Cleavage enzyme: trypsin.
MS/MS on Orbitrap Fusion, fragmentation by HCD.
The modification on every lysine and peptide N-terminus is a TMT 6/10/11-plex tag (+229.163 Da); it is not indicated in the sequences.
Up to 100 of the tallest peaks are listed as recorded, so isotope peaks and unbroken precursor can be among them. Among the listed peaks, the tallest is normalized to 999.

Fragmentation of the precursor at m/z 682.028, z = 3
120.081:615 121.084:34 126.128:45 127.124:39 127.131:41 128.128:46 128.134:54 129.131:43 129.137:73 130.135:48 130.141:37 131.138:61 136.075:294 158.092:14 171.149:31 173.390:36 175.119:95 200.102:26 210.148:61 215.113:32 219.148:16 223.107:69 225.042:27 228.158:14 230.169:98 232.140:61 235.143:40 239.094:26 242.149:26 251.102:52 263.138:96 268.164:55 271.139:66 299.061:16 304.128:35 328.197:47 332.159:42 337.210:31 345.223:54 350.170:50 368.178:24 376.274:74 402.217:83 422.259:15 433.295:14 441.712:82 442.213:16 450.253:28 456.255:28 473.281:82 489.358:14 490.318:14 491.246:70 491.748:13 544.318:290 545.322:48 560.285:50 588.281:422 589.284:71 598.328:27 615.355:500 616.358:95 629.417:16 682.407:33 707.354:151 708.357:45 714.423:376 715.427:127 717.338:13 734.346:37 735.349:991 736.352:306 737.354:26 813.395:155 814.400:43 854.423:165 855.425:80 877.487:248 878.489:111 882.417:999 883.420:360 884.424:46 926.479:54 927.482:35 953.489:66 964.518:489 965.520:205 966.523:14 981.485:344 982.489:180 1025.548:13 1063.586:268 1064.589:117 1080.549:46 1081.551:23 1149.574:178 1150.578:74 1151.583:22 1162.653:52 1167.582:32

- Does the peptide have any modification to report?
  None to report.

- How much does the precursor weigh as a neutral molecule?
  Multiplying (m/z − 1.00728) by 3 gives a neutral mass of 2043.062 Da.

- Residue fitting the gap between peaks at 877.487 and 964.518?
  The difference is 87.031, which corresponds to serine (S), residue mass 87.032.

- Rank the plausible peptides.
  GDGEFFVVSYVAAQLGR 0.99

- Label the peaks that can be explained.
  882.417 = b6 | 735.349 = b5 | 120.081 = imm(F) | 615.355 = y6 | 964.518 = y9 | 588.281 = b4 | 714.423 = y7 | 883.420 = b6 13C | 981.485 = b7 | 736.352 = b5 13C | 136.075 = imm(Y) | 544.318 = y5 | 1063.586 = y10 | 877.487 = y8 | 965.520 = y9 13C | 982.489 = b7 13C | 1149.574 = b9-H2O | 854.423 = a6 | 707.354 = a5 | 715.427 = y7 13C | 1064.589 = y10 13C | 878.489 = y8 13C | 230.169 = intact tag | 263.138 = int(YV) | 175.119 = y1 | 616.358 = y6 13C | 402.217 = b2 | 473.281 = y4 | 855.425 = a6 13C | 1150.578 = b9-H2O 13C | 129.137 = reporter ion | 589.284 = b4 13C | 223.107 = int(SY-CO) | 271.139 = int(AAQ) | 953.489 = a7 | 131.138 = reporter ion | 232.140 = y2 | 345.223 = y3 | 128.134 = reporter ion | 251.102 = int(SY) | 1162.653 = y11 | 560.285 = a4 | 350.170 = int(VSY) | 130.135 = reporter ion | 545.322 = y5 13C | 328.197 = y3-NH3 | 884.424 = b6 13C2 | 1080.549 = b8 | 128.128 = reporter ion | 126.128 = reporter ion | 708.357 = a5 13C | 129.131 = reporter ion | 332.159 = int(VSY-H2O) | 127.131 = reporter ion | 235.143 = int(YV-CO) | 127.124 = reporter ion | 130.141 = reporter ion | 121.084 = imm(F) 13C | 215.113 = y2-NH3 | 1167.582 = b9 | 456.255 = y4-NH3 | 598.328 = y6-NH3 | 242.149 = int(QL) | 737.354 = b5 13C2 | 200.102 = int(AQ) | 1081.551 = b8 13C | 1151.583 = b9-H2O 13C2 | 966.523 = y9 13C2 | 158.092 = y1-NH3 | 717.338 = b5-H2O

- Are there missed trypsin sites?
  No, none.

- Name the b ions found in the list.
  b2, b4, b5, b6, b7, b8 and b9.

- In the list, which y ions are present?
  y1, y2, y3, y4, y5, y6, y7, y8, y9, y10 and y11.

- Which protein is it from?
  Elongator complex protein 1 (Elp1, Q9VGK7), residues 197 to 213 (shared; other genes: 1).